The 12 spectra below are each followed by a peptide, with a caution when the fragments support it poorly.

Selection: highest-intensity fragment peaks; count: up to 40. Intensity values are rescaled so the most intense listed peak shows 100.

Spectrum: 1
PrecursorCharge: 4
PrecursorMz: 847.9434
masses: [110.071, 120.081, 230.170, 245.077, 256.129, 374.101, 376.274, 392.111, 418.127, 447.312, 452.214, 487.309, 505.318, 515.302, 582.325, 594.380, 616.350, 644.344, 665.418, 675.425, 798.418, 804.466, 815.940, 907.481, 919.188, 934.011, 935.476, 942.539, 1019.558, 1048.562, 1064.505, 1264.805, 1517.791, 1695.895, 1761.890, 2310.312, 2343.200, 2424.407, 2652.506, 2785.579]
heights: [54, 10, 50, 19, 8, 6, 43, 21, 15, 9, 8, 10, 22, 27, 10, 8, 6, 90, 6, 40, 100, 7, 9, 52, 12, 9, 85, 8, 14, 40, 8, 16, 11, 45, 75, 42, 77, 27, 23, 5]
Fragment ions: 230.170 = intact tag, 376.274 = y1, 2310.312 = y14, 2652.506 = y17, 1264.805 = y7, 418.127 = b3, 120.081 = imm F, 447.312 = y2, 594.380 = y3, 665.418 = y4
Possible peptides:
1) (ac)-MDEM(ox)ATTQISK(tmt)DELDELK(tmt)EAFAK(tmt): 90%
Order not shown by the fragments: M1-E3, M4-T6, T7-I9, S10-E16, L17-E19

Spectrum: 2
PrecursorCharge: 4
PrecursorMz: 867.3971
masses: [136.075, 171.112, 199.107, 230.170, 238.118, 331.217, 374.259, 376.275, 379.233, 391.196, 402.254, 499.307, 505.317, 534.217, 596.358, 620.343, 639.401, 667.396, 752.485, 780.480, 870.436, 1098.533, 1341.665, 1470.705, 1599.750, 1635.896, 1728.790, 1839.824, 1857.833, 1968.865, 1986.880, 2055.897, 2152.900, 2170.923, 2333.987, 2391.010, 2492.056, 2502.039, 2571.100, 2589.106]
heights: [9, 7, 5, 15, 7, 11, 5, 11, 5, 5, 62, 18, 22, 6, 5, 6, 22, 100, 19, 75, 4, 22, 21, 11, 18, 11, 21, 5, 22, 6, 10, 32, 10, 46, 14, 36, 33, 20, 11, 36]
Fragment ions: 667.396 = b5, 780.480 = b6, 402.254 = b2, 2170.923 = y16-H3PO4, 2589.106 = y20-H3PO4, 2391.010 = y18-H3PO4, 2492.056 = y19-H3PO4, 2055.897 = y15-H3PO4, 505.317 = y2, 1857.833 = y13, 639.401 = a5, 1098.533 = y7, 1728.790 = y12, 1341.665 = y9, 752.485 = a6, 499.307 = b3, 1599.750 = y11, 230.170 = intact tag, 2333.987 = y17-H3PO4, 376.275 = y1, 331.217 = b1, 1470.705 = y10, 1986.880 = y14, 136.075 = imm Y, 171.112 = int(PT-CO), 620.343 = y3, 534.217 = int(PTGYD), 1968.865 = y14-H2O, 379.233 = int(PPAL), 199.107 = int(PT), 596.358 = b4, 374.259 = a2, 1839.824 = y13-H2O, 870.436 = y5
Possible peptides:
1) (tmt)-TAPPALPTGYDS(ph)EEEEESRPMSYDEK(tmt): 70%
2) (tmt)-TAPPALPT(ph)GYDSEEEEESRPMSYDEK(tmt): 25%
3) (tmt)-TAPPALPTGY(ph)DSEEEEESRPMSYDEK(tmt): 5%

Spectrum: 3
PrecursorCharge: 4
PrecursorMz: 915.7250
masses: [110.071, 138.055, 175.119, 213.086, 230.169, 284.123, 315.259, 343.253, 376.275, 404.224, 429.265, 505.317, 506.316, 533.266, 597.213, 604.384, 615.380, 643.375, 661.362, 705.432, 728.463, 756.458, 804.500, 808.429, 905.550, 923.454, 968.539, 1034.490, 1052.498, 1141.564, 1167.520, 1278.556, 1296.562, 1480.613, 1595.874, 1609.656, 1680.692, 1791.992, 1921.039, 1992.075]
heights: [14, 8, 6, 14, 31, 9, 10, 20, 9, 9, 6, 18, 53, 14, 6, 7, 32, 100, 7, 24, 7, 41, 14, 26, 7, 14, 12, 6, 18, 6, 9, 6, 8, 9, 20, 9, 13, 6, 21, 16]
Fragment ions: 230.169 = intact tag, 705.432 = y4, 1921.039 = b15, 1595.874 = b12, 505.317 = y2, 1992.075 = b16, 804.500 = y5, 604.384 = y3, 905.550 = y6, 1791.992 = b14, 1141.564 = b10, 429.265 = b2
Possible peptides:
1) (tmt)-AQGPAASAEEPK(tmt)PVEAPAANS(ph)DQTVTVK(tmt)E: 85%
Order not shown by the fragments: A1-Q2, G3-E10, P11-K12, P13-V14, P17-Q23, K28-E29

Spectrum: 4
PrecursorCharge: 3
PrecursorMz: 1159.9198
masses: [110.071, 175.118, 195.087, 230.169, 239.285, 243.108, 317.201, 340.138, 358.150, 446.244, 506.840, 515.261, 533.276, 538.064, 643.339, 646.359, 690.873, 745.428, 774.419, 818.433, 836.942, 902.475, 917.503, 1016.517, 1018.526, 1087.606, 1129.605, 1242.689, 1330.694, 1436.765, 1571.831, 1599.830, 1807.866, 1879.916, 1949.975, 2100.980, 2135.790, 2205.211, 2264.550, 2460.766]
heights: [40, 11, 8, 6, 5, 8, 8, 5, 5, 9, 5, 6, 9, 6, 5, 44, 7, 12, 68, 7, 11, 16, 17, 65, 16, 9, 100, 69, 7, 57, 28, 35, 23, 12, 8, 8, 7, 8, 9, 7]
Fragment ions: 1129.605 = b8, 1242.689 = b9, 774.419 = b5, 1016.517 = b7, 1436.765 = b11, 646.359 = b4, 110.071 = imm H, 1599.830 = b12, 1571.831 = a12, 1807.866 = y16, 917.503 = y8, 902.475 = b6, 175.118 = y1, 533.276 = b3, 446.244 = b2, 1087.606 = y10, 317.201 = b1, 195.087 = int(HG), 243.108 = int(QN), 818.433 = y7, 1330.694 = y12, 515.261 = b3-H2O, 230.169 = intact tag, 358.150 = int(HGY)
Possible peptides:
1) (tmt)-SESLQQNLLHGYAFSQDENGIVSQSEVIR: 99%
Order not shown by the fragments: H10-G11, F14-D17, E18-N19, G20-I21, S23-I28

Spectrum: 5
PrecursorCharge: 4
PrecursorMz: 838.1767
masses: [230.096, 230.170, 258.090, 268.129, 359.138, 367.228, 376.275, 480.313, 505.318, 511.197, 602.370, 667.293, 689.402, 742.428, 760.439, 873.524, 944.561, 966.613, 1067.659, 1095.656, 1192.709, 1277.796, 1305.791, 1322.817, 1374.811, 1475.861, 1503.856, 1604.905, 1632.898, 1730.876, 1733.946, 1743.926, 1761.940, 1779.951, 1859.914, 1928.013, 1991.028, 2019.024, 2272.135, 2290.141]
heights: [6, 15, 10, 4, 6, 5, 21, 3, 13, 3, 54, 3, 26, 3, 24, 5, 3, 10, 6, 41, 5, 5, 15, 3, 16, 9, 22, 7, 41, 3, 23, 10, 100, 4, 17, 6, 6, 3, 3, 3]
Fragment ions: 1761.940 = b11-H3PO4, 602.370 = y3, 1095.656 = b5, 1632.898 = b10-H3PO4, 689.402 = y4, 760.439 = y5, 1503.856 = b9-H3PO4, 376.275 = y1, 1859.914 = b11, 1374.811 = b8-H3PO4, 1305.791 = b7, 230.170 = intact tag, 505.318 = y2, 258.090 = int(PC(cam)), 966.613 = b4, 1067.659 = a5, 359.138 = int(PC(cam)T), 230.096 = int(PC(cam)-CO), 873.524 = y6, 1192.709 = b6, 367.228 = b1, 1277.796 = a7, 1730.876 = b10, 742.428 = y5-H2O, 2019.024 = b13-H3PO4, 480.313 = b2, 944.561 = y7
Possible peptides:
1) (tmt)-HIK(tmt)EEPLS(ph)EEEPC(cam)TSTAIASPEK(tmt): 98%
Order not shown by the fragments: K3-E4, S8-E10, P12-T16

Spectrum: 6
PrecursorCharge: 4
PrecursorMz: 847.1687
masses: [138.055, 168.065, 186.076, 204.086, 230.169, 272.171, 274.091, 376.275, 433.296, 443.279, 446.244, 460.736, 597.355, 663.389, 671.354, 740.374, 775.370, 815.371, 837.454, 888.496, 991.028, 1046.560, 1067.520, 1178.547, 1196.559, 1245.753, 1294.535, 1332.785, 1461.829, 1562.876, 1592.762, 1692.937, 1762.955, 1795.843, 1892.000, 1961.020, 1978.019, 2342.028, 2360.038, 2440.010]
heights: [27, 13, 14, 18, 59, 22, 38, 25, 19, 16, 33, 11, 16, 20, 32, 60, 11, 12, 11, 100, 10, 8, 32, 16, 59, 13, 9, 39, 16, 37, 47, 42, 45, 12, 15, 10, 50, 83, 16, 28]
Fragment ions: 888.496 = y6, 740.374 = b5-H3PO4, 1196.559 = b9-H3PO4, 230.169 = intact tag, 1762.955 = y12, 1332.785 = y8, 1562.876 = y10, 446.244 = b2, 671.354 = b4, 1067.520 = b8-H3PO4, 376.275 = y1, 663.389 = y4, 433.296 = y2, 1461.829 = y9, 1892.000 = y13, 1245.753 = y7, 837.454 = y11-H2O++, 1961.020 = y14-H2O, 1294.535 = b9, 1046.560 = y15++
Possible peptides:
1) (tmt)-SEPQS(ph)PTEELSEAETESK(tmt)PQTEGK(tmt): 98%
Order not shown by the fragments: S1-E2, P3-Q4, S5-E9, L10-S11, A13-E14, P19-Q20, T21-E22

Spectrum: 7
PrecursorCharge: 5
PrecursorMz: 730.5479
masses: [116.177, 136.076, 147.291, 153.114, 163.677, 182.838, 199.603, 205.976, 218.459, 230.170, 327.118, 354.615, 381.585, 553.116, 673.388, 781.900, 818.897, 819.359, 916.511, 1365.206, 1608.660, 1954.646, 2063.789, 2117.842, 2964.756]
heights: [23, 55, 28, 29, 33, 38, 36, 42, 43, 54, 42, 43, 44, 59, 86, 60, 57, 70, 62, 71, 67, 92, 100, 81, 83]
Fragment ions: 673.388 = b5, 819.359 = y6, 916.511 = b8, 136.076 = imm Y, 230.170 = intact tag
Possible peptides:
1) (tmt)-AMLAGATAVYSQFITQLTDENQSC(cam)C(cam)PVC(cam)QR: 60%

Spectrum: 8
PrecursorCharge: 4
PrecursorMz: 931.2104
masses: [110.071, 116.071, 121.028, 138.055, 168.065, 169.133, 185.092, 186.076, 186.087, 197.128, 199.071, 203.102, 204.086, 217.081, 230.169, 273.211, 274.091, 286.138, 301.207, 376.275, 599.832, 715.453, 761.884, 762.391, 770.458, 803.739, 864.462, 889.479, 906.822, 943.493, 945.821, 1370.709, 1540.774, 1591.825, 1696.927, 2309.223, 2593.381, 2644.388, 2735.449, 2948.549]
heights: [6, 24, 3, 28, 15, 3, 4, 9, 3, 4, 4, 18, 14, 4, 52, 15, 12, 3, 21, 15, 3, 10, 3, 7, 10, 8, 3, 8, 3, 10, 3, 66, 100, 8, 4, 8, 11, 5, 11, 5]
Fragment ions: 1540.774 = b13-H3PO4, 1370.709 = b11, 230.169 = intact tag, 116.071 = y1, 301.207 = b1, 203.102 = y2, 273.211 = a1, 2593.381 = b21-H3PO4, 2735.449 = b23-H3PO4, 943.493 = b7, 770.458 = int(PVSEK(tmt)), 217.081 = int(SE), 199.071 = int(SE-H2O), 185.092 = y2-H2O, 197.128 = int(PV), 169.133 = int(PV-CO), 186.087 = int(AN), 286.138 = int(AVD), 599.832 = b9++
Possible peptides:
1) (tmt)-APTTVEDRVGDST(ph)PVSEK(tmt)PVSAAVDANASESP: 55%
2) (tmt)-APTTVEDRVGDS(ph)TPVSEK(tmt)PVSAAVDANASESP: 15%
3) (tmt)-APTTVEDRVGDSTPVSEK(tmt)PVS(ph)AAVDANASESP: 10%
4) (tmt)-APTTVEDRVGDSTPVS(ph)EK(tmt)PVSAAVDANASESP: 10%

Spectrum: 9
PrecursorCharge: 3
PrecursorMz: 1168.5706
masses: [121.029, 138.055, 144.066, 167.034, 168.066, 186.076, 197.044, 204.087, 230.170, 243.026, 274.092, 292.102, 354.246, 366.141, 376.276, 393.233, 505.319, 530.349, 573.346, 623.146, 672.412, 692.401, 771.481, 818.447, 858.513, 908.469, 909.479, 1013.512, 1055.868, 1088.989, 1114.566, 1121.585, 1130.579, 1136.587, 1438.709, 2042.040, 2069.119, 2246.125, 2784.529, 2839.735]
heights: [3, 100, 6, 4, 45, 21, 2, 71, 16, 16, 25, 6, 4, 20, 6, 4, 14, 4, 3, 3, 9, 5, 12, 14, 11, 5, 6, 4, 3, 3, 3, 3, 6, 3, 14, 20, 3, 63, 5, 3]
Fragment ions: 230.170 = intact tag, 505.319 = y2, 1438.709 = y10-H3PO4, 818.447 = y5, 771.481 = b5, 858.513 = b6, 672.412 = b4, 376.276 = y1, 1114.566 = b20++, 573.346 = b3
Possible peptides:
1) (tmt)-TLEVVSPSQSVTGSAGHTPYYQS(ph)PTDEK(tmt): 90%
Order not shown by the fragments: T1-E3, P7-Y20, Y21-S23, P24-D26

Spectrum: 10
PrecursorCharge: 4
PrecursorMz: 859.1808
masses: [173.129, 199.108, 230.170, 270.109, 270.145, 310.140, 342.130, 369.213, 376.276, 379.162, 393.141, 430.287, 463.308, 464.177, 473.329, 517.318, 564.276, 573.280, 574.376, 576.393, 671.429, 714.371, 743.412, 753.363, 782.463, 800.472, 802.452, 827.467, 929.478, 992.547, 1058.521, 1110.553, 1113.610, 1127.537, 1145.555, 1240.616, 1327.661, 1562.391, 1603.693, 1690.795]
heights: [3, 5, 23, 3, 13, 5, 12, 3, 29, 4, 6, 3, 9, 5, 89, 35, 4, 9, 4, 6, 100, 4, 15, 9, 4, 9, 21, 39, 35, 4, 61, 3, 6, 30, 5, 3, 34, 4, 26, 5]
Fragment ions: 671.429 = y4, 473.329 = y2, 1058.521 = b8, 517.318 = b3, 929.478 = b7, 1327.661 = b11-H2O, 1127.537 = b9-H2O, 376.276 = y1, 230.170 = intact tag, 743.412 = b5, 342.130 = int(PED), 800.472 = y5, 1113.610 = y8, 1690.795 = y13, 199.108 = int(PT), 1145.555 = b9, 574.376 = y3, 782.463 = y5-H2O, 430.287 = b2, 1240.616 = b10-H2O
Possible peptides:
1) (tmt)-SLSPEDAESLSVLSVPS(ph)PDTANQEPTPK(tmt): 60%
2) (tmt)-SLSPEDAESLS(ph)VLSVPSPDTANQEPTPK(tmt): 20%
3) (tmt)-SLSPEDAESLSVLSVPSPDT(ph)ANQEPTPK(tmt): 5%
4) (tmt)-SLSPEDAESLSVLS(ph)VPSPDTANQEPTPK(tmt): 5%

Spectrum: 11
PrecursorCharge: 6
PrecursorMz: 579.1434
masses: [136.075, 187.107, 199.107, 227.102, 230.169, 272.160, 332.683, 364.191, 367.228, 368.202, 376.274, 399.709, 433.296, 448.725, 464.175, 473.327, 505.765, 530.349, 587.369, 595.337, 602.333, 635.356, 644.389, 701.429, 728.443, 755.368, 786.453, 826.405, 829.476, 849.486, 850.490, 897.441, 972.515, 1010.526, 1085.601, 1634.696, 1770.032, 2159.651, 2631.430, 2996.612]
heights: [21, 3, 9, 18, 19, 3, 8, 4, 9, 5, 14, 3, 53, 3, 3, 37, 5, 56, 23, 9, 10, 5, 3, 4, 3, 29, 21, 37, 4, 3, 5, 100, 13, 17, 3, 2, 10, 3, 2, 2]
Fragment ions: 897.441 = b6, 530.349 = y3, 433.296 = y2, 826.405 = b5, 755.368 = b4, 587.369 = y4, 136.075 = imm Y, 230.169 = intact tag, 227.102 = int(EP), 1010.526 = b7, 376.274 = y1, 602.333 = int(K(tmt)ED), 367.228 = b1, 199.107 = int(EP-CO), 595.337 = b3, 505.765 = b7++, 829.476 = y12++, 644.389 = y8++, 464.175 = int(YGNE)
Possible peptides:
1) (tmt)-HIDC(cam)AAIYGNEPEIGEALK(tmt)EDVGPGK(tmt): 90%
Order not shown by the fragments: I2-D3, Y8-I14, G15-L18, K19-V22

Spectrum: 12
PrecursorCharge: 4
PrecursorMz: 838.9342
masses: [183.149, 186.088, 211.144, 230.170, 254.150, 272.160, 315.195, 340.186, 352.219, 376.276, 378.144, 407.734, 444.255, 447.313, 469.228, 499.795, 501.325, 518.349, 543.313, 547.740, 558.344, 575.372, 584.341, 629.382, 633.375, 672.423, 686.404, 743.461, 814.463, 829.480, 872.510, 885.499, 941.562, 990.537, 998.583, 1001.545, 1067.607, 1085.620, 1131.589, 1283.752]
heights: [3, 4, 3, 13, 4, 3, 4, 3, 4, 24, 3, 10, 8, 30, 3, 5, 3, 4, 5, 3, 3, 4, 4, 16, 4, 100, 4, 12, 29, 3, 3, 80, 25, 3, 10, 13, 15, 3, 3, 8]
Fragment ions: 672.423 = y4, 885.499 = b7, 447.313 = y2, 814.463 = b6, 376.276 = y1, 629.382 = b4, 1067.607 = b9-H2O, 1001.545 = y7, 230.170 = intact tag, 743.461 = y5, 998.583 = b8, 1283.752 = b11, 575.372 = y3, 686.404 = b5, 254.150 = int(AIS-H2O), 186.088 = int(QG), 558.344 = y3-NH3, 211.144 = int(PL), 501.325 = b3, 340.186 = int(PLE), 872.510 = y6, 272.160 = int(AIS), 378.144 = int(S(ph)PL), 469.228 = int(PLEE), 183.149 = int(PL-CO), 1085.620 = b9
Possible peptides:
1) (tmt)-LSAQGQAISVVGSLSSMS(ph)PLEEEAPQAK(tmt): 60%
2) (tmt)-LSAQGQAISVVGS(ph)LSSMSPLEEEAPQAK(tmt): 15%
3) (tmt)-LSAQGQAISVVGSLSS(ph)MSPLEEEAPQAK(tmt): 10%
4) (tmt)-LSAQGQAISVVGSLS(ph)SMSPLEEEAPQAK(tmt): 10%

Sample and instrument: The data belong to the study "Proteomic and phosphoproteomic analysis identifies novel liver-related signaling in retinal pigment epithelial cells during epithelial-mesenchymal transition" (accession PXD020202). This one is from Homo sapiens. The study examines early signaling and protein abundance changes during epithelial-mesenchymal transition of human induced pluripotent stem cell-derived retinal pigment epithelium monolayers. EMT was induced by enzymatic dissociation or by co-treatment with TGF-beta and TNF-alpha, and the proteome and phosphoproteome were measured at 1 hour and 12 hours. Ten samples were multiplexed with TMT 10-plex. Peptides were generated by digestion with trypsin. What were the spectra measured on? Q Exactive. Peaks come from MaxQuant's processed lists, in which most multiply charged fragments are given as 1+.